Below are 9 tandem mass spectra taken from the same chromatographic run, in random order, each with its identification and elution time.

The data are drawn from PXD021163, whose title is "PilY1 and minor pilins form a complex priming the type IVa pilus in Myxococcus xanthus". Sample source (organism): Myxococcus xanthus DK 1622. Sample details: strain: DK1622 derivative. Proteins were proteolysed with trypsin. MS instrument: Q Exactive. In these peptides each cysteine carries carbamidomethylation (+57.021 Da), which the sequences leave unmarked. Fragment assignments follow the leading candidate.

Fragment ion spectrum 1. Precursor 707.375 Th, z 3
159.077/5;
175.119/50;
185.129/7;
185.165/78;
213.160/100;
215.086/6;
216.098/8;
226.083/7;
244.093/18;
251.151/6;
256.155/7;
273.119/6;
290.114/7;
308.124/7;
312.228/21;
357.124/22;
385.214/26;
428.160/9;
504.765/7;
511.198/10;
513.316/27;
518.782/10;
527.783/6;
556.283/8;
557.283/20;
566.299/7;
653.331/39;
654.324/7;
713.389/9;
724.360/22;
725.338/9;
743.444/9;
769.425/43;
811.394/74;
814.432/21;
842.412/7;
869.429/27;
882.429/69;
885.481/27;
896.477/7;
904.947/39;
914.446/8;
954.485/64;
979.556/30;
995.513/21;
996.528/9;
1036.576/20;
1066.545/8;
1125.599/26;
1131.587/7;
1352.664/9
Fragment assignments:
175.119 → y1
566.299 → y4
653.331 → y5
724.360 → y6
811.394 → y7
882.429 → y8
995.513 → y9
1066.545 → y10
1352.664 → y14
869.429 → y18^2+
904.947 → y19^2+
954.485 → y20^2+
213.160 → b2
312.228 → b3
527.783 → b12^2+
1125.599 → b13
273.119 → y2-17
518.782 → b12-18^2+
185.165 → a2
159.077 → internal GT
185.129 → internal AL
244.093 → internal DGA
Suggested sequence: VLVAGGRDGAGTALASASLYDR
Reliability: 99%
RT: 36.4 min

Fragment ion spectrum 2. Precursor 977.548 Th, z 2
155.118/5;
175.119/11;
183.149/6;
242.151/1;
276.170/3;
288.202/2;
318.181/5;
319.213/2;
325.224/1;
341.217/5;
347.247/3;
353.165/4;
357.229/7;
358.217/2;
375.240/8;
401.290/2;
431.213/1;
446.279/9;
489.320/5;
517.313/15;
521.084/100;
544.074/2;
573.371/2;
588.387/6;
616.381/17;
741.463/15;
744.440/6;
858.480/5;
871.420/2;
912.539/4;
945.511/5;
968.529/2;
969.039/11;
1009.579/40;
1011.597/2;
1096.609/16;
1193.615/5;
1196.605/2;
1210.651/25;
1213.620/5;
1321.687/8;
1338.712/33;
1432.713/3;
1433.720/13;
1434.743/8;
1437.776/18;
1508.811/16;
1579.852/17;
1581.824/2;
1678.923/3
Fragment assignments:
175.119 → y1
288.202 → y2
401.290 → y3
573.371 → y5
741.463 → y7
1009.579 → y10
1096.609 → y11
1210.651 → y12
1338.712 → y13
1437.776 → y14
1508.811 → y15
1579.852 → y16
1678.923 → y17
276.170 → b2
375.240 → b3
446.279 → b4
517.313 → b5
616.381 → b6
744.440 → b7
858.480 → b8
945.511 → b9
1213.620 → b12
1193.615 → y12-17
1321.687 → y13-17
357.229 → b3-18
358.217 → b3-17
1196.605 → b12-17
347.247 → a3
489.320 → a5
588.387 → a6
968.529 → precursor-18^2+
969.039 → precursor-17^2+
242.151 → internal VAA
318.181 → internal FVA
341.217 → internal VAAV
Suggested sequence: KFVAAVQNSPGNPATALLR
Reliability: 99%
RT: 39.9 min

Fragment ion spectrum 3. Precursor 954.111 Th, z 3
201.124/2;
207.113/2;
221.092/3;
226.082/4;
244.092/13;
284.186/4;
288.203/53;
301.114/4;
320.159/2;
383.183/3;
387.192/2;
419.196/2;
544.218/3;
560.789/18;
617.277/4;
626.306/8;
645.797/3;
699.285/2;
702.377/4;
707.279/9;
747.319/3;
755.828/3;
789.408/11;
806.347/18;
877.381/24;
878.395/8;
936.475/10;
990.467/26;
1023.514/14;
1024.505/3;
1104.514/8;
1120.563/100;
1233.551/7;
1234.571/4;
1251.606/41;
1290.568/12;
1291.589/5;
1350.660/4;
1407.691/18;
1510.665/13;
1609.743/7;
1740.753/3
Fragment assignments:
288.203 → y2
702.377 → y6
789.408 → y7
936.475 → y8
1023.514 → y9
1120.563 → y10
560.789 → y10^2+
1251.606 → y11
626.306 → y11^2+
1350.660 → y12
1407.691 → y13
544.218 → b5
707.279 → b6
806.347 → b7
877.381 → b8
990.467 → b9
1104.514 → b10
1233.551 → b11
617.277 → b11^2+
1290.568 → b12
645.797 → b12^2+
1510.665 → b14
755.828 → b14^2+
1609.743 → b15
1740.753 → b16
1234.571 → y11-17
747.319 → b14-17^2+
221.092 → internal GY
226.082 → internal NE-18
244.092 → internal NE
301.114 → internal NEG
320.159 → internal YGV
Suggested sequence: SDGHFYVAINEGYGVMPSFSGELDLR
Reliability: 99%
RT: 60.3 min

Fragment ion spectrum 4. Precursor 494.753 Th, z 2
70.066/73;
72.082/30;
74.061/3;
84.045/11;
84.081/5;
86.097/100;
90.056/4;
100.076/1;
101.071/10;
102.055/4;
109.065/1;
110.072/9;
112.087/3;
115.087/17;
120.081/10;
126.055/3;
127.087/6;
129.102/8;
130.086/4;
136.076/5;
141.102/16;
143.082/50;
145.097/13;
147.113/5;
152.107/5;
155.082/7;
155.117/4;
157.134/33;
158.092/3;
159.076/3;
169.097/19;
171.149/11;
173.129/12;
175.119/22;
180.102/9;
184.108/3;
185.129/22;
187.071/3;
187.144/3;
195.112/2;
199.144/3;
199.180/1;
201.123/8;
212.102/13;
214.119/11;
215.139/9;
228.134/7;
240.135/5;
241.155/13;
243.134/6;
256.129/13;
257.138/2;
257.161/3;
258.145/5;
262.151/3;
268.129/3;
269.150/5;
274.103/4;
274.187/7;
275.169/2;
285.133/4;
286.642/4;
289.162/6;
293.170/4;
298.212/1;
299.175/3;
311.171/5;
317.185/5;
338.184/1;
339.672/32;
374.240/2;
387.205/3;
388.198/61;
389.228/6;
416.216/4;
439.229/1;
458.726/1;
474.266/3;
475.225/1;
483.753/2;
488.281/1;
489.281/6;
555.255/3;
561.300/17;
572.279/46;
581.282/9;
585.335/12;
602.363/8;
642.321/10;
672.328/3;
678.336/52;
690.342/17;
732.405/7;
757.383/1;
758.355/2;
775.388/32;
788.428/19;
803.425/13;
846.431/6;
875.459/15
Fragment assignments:
175.119 → y1
338.184 → y2
581.282 → y4
678.336 → y5
339.672 → y5^2+
775.388 → y6
388.198 → y6^2+
846.431 → y7
143.082 → b2
214.119 → b3
311.171 → b4
158.092 → y1-17
758.355 → y6-17
115.087 → a2
240.135 → internal AAP
70.066 → immonium P
112.087 → immonium R-17
136.076 → immonium Y
Suggested sequence: AAAPPGWYR
Reliability: 99%
Another precursor seems to contribute: ALLESAEVR (2+), giving b2 185.129, y2 274.187, b3 298.212, y4 474.266, y5 561.300, y6 690.342, y7 803.425
RT: 24.1 min

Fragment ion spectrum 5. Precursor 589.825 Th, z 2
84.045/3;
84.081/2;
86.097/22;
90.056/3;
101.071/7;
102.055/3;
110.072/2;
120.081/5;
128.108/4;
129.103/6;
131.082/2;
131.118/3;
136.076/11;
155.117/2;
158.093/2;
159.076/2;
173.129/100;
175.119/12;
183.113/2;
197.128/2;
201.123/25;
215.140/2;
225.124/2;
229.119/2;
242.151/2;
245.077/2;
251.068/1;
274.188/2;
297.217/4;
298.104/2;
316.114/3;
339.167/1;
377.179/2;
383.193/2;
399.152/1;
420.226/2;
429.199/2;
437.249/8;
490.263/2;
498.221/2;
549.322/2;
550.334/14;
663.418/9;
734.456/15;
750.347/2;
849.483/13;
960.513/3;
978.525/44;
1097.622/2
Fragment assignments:
175.119 → y1
274.188 → y2
437.249 → y3
550.334 → y4
663.418 → y5
734.456 → y6
849.483 → y7
978.525 → y8
201.123 → b2
158.093 → y1-17
420.226 → y3-17
960.513 → y8-18
183.113 → b2-18
498.221 → b5-18
173.129 → a2
229.119 → internal VE
245.077 → internal ED
298.104 → internal EDA-18
316.114 → internal EDA
429.199 → internal EDAI
84.045 → immonium E-18
86.097 → immonium L/I
102.055 → immonium E
136.076 → immonium Y
Suggested sequence: TVEDAIIYVR
Reliability: 99%
RT: 38.1 min

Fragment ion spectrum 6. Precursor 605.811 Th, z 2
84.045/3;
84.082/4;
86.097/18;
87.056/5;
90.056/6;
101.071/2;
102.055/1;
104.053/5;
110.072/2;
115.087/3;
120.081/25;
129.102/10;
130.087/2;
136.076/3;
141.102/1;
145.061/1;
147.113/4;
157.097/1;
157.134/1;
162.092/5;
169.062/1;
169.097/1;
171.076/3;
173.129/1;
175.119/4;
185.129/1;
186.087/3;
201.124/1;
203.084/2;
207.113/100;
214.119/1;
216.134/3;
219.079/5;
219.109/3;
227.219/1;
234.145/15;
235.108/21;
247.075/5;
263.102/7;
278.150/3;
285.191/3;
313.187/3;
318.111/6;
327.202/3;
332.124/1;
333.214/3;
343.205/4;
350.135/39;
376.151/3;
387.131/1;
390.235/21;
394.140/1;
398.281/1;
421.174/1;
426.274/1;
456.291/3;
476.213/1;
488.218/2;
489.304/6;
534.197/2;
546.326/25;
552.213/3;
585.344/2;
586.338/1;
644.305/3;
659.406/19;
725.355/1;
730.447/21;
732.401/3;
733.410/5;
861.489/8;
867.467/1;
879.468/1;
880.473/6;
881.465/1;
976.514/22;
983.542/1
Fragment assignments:
147.113 → y1
234.145 → y2
333.214 → y3
390.235 → y4
489.304 → y5
546.326 → y6
659.406 → y7
730.447 → y8
861.489 → y9
976.514 → y10
235.108 → b2
350.135 → b3
552.213 → b5
129.102 → y1-18
130.087 → y1-17
216.134 → y2-18
332.124 → b3-18
534.197 → b5-18
207.113 → a2
157.097 → internal GV
157.134 → internal AL-28
185.129 → internal AL
203.084 → internal MA
214.119 → internal GVG
219.079 → internal DM-28
247.075 → internal DM
263.102 → internal FD
313.187 → internal GVGV
318.111 → internal DMA
327.202 → internal LGVG
84.082 → immonium K-17
86.097 → immonium L/I
104.053 → immonium M
120.081 → immonium F
Suggested sequence: SFDMALGVGVSK
Reliability: 99%
RT: 41.8 min

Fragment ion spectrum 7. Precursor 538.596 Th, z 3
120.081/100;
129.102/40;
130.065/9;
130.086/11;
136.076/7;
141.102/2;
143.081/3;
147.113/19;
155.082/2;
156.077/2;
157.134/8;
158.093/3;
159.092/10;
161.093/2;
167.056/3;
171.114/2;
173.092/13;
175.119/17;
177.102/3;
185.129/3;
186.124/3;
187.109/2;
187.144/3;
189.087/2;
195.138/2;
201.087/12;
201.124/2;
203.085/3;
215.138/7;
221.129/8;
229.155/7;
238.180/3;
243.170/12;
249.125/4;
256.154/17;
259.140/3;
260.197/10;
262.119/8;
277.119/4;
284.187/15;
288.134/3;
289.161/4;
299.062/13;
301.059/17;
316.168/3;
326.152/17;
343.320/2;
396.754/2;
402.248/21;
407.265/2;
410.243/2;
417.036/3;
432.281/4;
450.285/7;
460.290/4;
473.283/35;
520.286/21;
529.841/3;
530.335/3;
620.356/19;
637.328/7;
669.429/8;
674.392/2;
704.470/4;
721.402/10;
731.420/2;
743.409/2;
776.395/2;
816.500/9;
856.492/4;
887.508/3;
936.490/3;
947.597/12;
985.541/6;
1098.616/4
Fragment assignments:
175.119 → y1
289.161 → y2
402.248 → y3
473.283 → y4
620.356 → y5
721.402 → y6
936.490 → y9
262.119 → b3
158.093 → y1-17
120.081 → immonium F
159.092 → immonium W
Suggested sequence: GGFEWTSGATFALNR
Reliability: 99%
RT: 51.3 min

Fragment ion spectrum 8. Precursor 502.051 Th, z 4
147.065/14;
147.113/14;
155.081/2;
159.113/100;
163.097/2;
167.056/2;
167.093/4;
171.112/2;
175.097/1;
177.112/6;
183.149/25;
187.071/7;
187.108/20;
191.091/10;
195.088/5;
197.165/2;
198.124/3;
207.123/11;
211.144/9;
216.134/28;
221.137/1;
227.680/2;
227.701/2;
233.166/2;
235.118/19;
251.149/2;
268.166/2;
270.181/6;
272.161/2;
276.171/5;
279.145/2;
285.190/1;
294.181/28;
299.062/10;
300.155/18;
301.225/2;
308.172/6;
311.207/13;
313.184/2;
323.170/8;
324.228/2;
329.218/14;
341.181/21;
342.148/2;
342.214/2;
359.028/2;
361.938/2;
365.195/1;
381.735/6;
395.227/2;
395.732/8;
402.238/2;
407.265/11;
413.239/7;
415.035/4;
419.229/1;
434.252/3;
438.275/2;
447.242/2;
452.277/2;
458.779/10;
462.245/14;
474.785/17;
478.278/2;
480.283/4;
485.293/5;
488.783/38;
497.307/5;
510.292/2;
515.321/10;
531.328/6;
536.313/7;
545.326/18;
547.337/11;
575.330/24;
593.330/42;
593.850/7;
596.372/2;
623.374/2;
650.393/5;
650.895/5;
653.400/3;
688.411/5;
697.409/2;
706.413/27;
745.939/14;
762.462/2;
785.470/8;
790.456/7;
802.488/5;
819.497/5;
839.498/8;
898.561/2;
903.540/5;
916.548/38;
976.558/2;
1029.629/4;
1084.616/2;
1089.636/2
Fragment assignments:
147.113 → y1
294.181 → y2
407.265 → y3
536.313 → y4
593.330 → y5
706.413 → y6
819.497 → y7
916.548 → y8
458.779 → y8^2+
1029.629 → y9
697.409 → y13^2+
745.939 → y14^2+
802.488 → y15^2+
187.108 → b2
402.238 → b4
515.321 → b5
839.498 → b9
976.558 → b10
488.783 → b10^2+
1089.636 → b11
545.326 → b11^2+
593.850 → b12^2+
650.393 → b13^2+
276.171 → y2-18
497.307 → b5-18
159.113 → a2
155.081 → internal PG
167.093 → internal GH-28
171.112 → internal GL
183.149 → internal LP-28
187.071 → internal GE
195.088 → internal GH
198.124 → internal SK-18
211.144 → internal LP
216.134 → internal SK
251.149 → internal HI
268.166 → internal LPG
300.155 → internal IGE
308.172 → internal LGH
311.207 → internal SKL-18
324.228 → internal IPI
329.218 → internal SKL
365.195 → internal GLGH
413.239 → internal IIGE
462.245 → internal PGLGH
510.292 → internal PIIGE
575.330 → internal PGLGHI
623.374 → internal PIIGEL
650.895 → b13^2+ isotope
Suggested sequence: SVSKLPGLGHIPIIGELFK
Reliability: 99%
RT: 66.2 min

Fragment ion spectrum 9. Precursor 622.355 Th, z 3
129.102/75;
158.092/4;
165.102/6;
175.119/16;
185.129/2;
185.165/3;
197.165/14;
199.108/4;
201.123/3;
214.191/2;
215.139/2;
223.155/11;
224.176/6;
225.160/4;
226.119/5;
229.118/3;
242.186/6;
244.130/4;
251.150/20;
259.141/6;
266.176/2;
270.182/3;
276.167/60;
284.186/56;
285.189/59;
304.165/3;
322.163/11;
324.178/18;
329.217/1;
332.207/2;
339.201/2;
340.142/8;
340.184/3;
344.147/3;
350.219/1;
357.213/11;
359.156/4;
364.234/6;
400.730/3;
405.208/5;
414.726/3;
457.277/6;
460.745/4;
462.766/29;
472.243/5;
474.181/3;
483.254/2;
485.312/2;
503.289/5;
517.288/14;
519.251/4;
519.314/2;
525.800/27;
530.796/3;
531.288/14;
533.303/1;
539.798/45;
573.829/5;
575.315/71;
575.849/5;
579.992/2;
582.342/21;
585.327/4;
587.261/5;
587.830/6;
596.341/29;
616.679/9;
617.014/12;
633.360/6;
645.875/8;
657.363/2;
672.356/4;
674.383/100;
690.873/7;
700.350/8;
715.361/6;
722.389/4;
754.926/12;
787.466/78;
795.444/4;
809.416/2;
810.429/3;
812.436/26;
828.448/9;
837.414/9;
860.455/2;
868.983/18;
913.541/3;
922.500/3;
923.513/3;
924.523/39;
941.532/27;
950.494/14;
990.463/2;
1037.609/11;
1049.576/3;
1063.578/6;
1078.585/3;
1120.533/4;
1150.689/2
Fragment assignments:
175.119 → y1
276.167 → y2
405.208 → y3
575.315 → y5
674.383 → y6
787.466 → y7
924.523 → y8
462.766 → y8^2+
1037.609 → y9
519.314 → y9^2+
1150.689 → y10
575.849 → y10^2+
633.360 → y11^2+
690.873 → y12^2+
754.926 → y13^2+
812.436 → y14^2+
868.983 → y15^2+
242.186 → b2
357.213 → b3
485.312 → b4
715.361 → b6
828.448 → b7
414.726 → b7^2+
941.532 → b8
1078.585 → b9
539.798 → b9^2+
596.341 → b10^2+
645.875 → b11^2+
795.444 → b14^2+
158.092 → y1-17
259.141 → y2-17
657.363 → y6-17
860.455 → y15-17^2+
224.176 → b2-18
225.160 → b2-17
339.201 → b3-18
340.184 → b3-17
810.429 → b7-18
923.513 → b8-18
530.796 → b9-18^2+
531.288 → b9-17^2+
587.830 → b10-17^2+
214.191 → a2
329.217 → a3
913.541 → a8
616.679 → precursor-17^3+
201.123 → internal LD-28
223.155 → internal LH-28
229.118 → internal LD
244.130 → internal DK
251.150 → internal LH
270.182 → internal LVG
344.147 → internal DDL
350.219 → internal HLV
359.156 → internal DKD
364.234 → internal LLH
472.243 → internal LDKD
474.181 → internal DKDD
617.014 → precursor-17^3+ isotope
Suggested sequence: KLDKDDLLHLVGLETR
Reliability: 99%
RT: 47.1 min